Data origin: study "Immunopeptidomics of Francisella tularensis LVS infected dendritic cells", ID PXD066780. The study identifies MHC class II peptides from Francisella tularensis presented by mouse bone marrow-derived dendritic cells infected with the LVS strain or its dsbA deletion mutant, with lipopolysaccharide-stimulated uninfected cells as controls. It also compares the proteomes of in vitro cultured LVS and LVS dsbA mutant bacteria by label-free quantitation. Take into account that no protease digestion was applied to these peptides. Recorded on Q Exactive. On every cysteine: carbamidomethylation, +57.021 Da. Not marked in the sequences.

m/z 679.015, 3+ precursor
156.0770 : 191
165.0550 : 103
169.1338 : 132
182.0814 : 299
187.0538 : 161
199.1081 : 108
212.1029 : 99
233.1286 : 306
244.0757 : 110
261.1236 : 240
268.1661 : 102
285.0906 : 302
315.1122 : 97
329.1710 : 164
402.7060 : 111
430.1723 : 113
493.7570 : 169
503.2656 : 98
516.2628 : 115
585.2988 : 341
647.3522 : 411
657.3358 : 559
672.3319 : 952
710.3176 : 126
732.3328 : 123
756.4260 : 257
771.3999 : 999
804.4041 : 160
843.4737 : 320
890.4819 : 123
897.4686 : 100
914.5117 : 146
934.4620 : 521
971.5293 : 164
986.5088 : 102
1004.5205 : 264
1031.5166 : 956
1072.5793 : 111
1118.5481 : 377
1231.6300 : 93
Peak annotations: {"y5": 585.30, "y6 +S": 672.33, "y7 +V": 771.40, "y8 +Y": 934.46, "y9 +P": 1031.52, "y9^2": 516.26, "y10 +S": 1118.55, "y11 +L": 1231.63, "b5": 657.34, "b5^2": 329.17, "b6 +F": 804.40, "b6^2": 402.71, "b8 +LS": 1004.52, "b8-18": 986.51, "b8-18^2": 493.76, "int. PY-28": 233.13, "int. PY": 261.12, "int. EYH": 430.17}
Ranking: {"KVEYHFLSPYVSPRESP": 0.99}
Chemical formula: C95H139N23O27 | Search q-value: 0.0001 | Organism: Mus musculus